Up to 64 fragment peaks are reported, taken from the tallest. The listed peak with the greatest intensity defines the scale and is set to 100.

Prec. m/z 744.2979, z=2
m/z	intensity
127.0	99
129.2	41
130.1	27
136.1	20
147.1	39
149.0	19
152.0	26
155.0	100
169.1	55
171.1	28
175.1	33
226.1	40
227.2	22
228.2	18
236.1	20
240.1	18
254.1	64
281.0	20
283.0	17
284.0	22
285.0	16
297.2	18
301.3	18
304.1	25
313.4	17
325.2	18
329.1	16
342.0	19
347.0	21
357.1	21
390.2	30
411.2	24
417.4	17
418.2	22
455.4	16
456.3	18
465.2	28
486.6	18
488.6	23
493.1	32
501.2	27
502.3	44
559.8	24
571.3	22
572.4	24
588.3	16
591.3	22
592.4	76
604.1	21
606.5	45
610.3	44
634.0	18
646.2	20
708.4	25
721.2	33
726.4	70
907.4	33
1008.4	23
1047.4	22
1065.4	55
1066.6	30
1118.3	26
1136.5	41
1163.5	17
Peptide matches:
* GPVAGTGEDSES[Phospho]SSK (0.45)
* GPVAGTGEDSESSS[Phospho]K (0.25)
* GPVAGTGEDSESS[Phospho]SK (0.25)
Protein: Treacle protein (Tcof1, O08784)
Observed mass: 1486.581 Da
Explained peaks under the best match: 127.0 a_2; 129.2 y_1-H2O; 147.1 y_1; 155.0 b_2; 226.1 a_3; 236.1 b_3-H2O; 254.1 b_3; 297.2 a_4; 304.1 y_3-NH3; 325.2 b_4; 390.2 y_4-H3PO4; 465.2 b_6-H2O; 721.2 y_7-H3PO4; 907.4 y_9-H3PO4; 1008.4 y_10-H3PO4; 1065.4 y_11-H3PO4; 1066.6 y_11-H3PO4 isotope; 1136.5 y_12-H3PO4; 1163.5 y_11

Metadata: The sample was taken from Mus musculus. Which instrument? Orbitrap Fusion Lumos. Fragment m/z values are accurate only to about 0.5.